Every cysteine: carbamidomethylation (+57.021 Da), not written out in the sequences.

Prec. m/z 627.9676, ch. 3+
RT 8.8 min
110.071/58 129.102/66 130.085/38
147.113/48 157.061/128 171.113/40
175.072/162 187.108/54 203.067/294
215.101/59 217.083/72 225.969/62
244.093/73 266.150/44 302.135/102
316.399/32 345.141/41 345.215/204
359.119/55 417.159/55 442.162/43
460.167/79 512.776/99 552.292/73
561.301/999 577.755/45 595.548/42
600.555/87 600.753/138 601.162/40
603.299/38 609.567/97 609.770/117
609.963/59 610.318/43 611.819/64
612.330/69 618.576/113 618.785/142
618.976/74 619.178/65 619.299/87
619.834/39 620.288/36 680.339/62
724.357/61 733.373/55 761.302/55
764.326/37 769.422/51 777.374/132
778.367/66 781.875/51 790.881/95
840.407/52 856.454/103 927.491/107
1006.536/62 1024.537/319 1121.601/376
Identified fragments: 110.071 imm. H; 129.102 y1-H2O; 130.085 y1-NH3; 147.113 y1; 175.072 a2; 187.108 int(DV-CO); 203.067 b2; 215.101 int(DV); 217.083 int(DT); 244.093 int(DGA); 266.150 int(PPA); 302.135 b3; 345.141 int(GADT); 345.215 y3; 359.119 int(DGAD); 417.159 b4; 512.776 y10++; 552.292 y11-H2O++; 561.301 y11++; 611.819 y12++; 724.357 y15-H2O++; 733.373 y15++; 761.302 b8; 769.422 y7; 781.875 y16-H2O++; 790.881 y16++; 840.407 y17++; 856.454 y8; 927.491 y9; 1006.536 y10-H2O; 1024.537 y10; 1121.601 y11
Sequences that fit:
1) SDVDGADTPPASSTVHPTK, 99%
Chemical formula: C78H124N22O32 | Precursor error: +3.1 ppm | Backbone bonds with an ion: 11 of 18 | Precursor neutral mass: 1880.881 Da | Residues whose order the peaks leave open: S1-D2, G5-D7, S13-H16, P17-T18

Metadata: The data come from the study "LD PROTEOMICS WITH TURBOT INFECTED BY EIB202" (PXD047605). The material is from Scophthalmus maximus. The sample: material: liver lipid droplets; time: 48 hours post-injection; treatment: PBS injection (control). The proteins had been digested by trypsin. Measured on Q Exactive HF (HCD).